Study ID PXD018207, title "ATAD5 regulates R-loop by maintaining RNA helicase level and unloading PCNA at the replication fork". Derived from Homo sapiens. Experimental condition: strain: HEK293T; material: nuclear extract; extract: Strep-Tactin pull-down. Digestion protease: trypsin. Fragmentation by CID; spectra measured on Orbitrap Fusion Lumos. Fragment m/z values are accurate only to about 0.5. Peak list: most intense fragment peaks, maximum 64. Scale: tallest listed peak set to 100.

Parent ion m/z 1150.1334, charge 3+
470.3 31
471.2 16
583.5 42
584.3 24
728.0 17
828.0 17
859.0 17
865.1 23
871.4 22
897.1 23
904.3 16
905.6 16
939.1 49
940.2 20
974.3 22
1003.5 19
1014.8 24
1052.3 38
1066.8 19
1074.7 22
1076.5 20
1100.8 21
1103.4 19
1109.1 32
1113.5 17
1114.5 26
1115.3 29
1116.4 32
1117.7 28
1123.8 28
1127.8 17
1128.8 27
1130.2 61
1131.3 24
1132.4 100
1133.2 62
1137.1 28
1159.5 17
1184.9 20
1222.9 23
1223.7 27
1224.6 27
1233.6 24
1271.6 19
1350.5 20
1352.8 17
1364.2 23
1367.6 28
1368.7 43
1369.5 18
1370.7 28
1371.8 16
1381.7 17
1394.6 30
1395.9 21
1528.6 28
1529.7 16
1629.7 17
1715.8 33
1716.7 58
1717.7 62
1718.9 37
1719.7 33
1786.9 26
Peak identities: none
Candidates, best first: not identified